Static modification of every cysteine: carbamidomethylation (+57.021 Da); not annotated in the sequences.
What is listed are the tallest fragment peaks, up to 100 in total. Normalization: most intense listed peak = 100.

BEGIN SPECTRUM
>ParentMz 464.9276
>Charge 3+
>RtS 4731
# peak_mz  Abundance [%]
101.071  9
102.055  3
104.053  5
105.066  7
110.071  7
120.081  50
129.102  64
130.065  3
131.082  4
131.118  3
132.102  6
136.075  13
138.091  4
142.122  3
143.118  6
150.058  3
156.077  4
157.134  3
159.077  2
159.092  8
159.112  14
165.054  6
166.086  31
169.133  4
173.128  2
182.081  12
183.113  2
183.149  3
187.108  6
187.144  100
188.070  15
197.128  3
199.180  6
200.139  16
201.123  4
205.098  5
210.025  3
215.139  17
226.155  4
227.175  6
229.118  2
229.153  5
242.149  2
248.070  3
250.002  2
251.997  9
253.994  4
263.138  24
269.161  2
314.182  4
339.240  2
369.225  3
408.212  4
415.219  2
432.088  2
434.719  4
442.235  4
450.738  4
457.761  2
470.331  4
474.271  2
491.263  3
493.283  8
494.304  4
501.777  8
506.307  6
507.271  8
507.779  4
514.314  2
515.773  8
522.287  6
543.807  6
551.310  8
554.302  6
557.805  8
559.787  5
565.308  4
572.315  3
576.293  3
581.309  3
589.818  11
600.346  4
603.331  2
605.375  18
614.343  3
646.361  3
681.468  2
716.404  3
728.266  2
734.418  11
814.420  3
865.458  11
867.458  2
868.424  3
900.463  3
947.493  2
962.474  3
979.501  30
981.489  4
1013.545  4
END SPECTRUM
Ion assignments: 166.086 [y1]; 506.307 [y4]; 605.375 [y5]; 734.418 [y6]; 865.458 [y7]; 979.501 [y8]; 554.302 [y9^2+]; 589.818 [y10^2+]; 646.361 [y11^2+]; 215.139 [b2]; 522.287 [b9^2+]; 557.805 [b10^2+]; 614.343 [b11^2+]; 716.404 [y6-18]; 962.474 [y8-17]; 581.309 [y10-17^2+]; 197.128 [b2-18]; 187.144 [a2]; 200.139 [internal AK]; 201.123 [internal EV-28]; 229.118 [internal EV]; 314.182 [internal AKN]; 102.055 [imm. E]; 104.053 [imm. M]; 120.081 [imm. F]
Suggested sequence: TLAKNMEVRAIF
Confidence: almost certain, 99%
Elemental formula: C62H105N17O17S | Calculated mass: 1391.7595 Da | Mass error: +1.1 ppm | Share of listed intensity explained: 45% | Cleavages seen: 11 of 11 | From protein: 2',3'-cyclic-nucleotide 3'-phosphodiesterase (CNP, P09543)

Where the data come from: The sample originates from Homo sapiens. Recorded for this sample: material: prefrontal cortex, sarkosyl-insoluble filament extract; clinical group: FTLD-TDP type C; extract: sarkosyl-insoluble, chymotrypsin digest; fraction: 1. Proteolytic enzyme: chymotrypsin. Instrument used: Q Exactive Plus. Fragmentation used: HCD.